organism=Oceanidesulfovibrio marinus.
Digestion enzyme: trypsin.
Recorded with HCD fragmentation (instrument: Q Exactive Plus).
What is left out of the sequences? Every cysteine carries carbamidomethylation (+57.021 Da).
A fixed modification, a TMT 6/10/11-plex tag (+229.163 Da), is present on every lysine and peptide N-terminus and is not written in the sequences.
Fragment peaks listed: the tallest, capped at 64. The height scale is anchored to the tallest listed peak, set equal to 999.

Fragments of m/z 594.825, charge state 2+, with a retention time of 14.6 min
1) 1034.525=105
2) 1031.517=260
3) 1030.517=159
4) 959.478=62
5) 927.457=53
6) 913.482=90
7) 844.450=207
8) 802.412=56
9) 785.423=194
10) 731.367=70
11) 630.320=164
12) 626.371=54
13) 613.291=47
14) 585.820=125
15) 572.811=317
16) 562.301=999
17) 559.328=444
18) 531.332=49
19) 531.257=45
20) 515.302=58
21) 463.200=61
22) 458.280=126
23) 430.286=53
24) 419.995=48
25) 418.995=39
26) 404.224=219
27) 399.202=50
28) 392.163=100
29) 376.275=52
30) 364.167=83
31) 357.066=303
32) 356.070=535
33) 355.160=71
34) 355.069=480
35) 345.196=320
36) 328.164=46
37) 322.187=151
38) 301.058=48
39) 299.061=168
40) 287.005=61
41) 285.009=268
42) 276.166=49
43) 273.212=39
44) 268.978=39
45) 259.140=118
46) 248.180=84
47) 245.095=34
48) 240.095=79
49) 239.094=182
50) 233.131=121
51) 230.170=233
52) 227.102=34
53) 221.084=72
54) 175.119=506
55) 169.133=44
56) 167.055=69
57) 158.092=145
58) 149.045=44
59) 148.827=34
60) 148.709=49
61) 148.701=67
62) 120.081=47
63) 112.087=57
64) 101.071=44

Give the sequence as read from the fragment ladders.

Given a precursor m/z of 594.825 and a charge of 2+, the neutral mass equals 1187.635 Da.

y series, read from the C-terminus, beginning at water plus a proton (19.018):
y1 175.119: +156.101 = R
y2 276.166: +101.047 = T
y3 404.224: +128.058 = Q
y5 630.320: +226.096 = a gap (could be E + P, in either order)
y6 731.367: +101.047 = T
y7 844.450: +113.083 = L/I
The gap from the last y ion to the whole peptide (MH+) is 344.19, which corresponds to D with the terminal +229.16

b ladder as read from the N-terminus, with a proton (1.007) as the base:
b1 345.196: +344.189 = D with the terminal +229.16
b2 458.280: +113.084 = L/I
b3 559.328: +101.048 = T
b5 785.423: +226.095 = a gap (could be E + P, in either order)
b6 913.482: +128.059 = Q
Gap between the last b ion and the whole peptide (MH+, less water): 257.15 = a gap (could be R + T, in either order)

What the steps support is DLT[226.095 Da]QTR; they leave the rest open. L stands for leucine or isoleucine, which have the same mass.

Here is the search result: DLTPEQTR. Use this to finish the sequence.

The gap of 226.095 is PE, calculated 226.095.
Its calculated mass is 1187.635 Da, and the precursor gives 1187.635.

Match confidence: 99%
Peak labels: {"175.119": "y1", "276.166": "y2", "404.224": "y3", "630.320": "y5", "731.367": "y6", "844.450": "y7", "345.196": "b1", "458.280": "b2", "559.328": "b3", "785.423": "b5", "913.482": "b6", "158.092": "y1-NH3", "259.140": "y2-NH3", "613.291": "y5-NH3", "430.286": "a2", "531.332": "a3", "585.820": "p-H2O 2+", "355.160": "int PEQ", "101.071": "imm(Q)", "112.087": "imm(R-NH3)", "230.170": "tag ion"}